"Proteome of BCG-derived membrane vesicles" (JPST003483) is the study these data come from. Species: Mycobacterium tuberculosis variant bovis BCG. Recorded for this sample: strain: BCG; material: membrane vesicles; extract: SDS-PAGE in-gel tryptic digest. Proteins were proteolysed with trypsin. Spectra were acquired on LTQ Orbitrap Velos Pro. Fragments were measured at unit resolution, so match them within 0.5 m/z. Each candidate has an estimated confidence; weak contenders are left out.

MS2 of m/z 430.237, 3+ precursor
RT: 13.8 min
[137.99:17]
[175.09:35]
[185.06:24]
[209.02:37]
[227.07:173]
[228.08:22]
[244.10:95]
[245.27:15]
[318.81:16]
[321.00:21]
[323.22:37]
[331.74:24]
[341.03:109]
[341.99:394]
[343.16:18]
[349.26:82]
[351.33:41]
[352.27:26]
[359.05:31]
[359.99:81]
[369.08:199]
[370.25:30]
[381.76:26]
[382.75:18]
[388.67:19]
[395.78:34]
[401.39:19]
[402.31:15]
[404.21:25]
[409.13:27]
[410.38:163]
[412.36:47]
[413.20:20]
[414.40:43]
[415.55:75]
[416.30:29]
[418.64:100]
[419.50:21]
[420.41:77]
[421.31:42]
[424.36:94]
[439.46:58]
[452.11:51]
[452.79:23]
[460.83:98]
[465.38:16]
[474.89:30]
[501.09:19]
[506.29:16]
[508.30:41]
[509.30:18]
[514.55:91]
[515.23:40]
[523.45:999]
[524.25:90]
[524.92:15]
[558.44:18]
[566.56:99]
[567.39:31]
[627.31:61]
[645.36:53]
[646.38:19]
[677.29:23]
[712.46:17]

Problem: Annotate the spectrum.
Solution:
- y1, 175.09
- y3, 369.08
- y6++, 359.99
- y8++, 439.46
- y9++, 474.89
- y10++, 523.45
- y10+++, 349.26
- b2, 244.10
- b3, 341.03
- b7, 627.31
- b9++, 460.83
- y4-NH3, 508.30
- y5-NH3, 645.36
- b2-NH3, 227.07
- parent-H2O+++, 424.36
- y3 13C, 370.25
- y4-NH3 13C, 509.30
- y5-NH3 13C, 646.38

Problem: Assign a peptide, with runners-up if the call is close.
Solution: SRPATGGHRPPR (almost certain)

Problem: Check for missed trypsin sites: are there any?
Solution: Count: 0.

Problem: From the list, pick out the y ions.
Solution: y1, y3, y6, y8, y9 and y10.

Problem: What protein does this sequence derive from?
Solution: Serine/threonine-protein kinase PknA (pknA, P9WI83), residues 319 to 330.

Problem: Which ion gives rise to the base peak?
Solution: Ion: y10++. m/z: 523.45. Corresponds to the last 10 residues (PATGGHRPPR), charge 2+.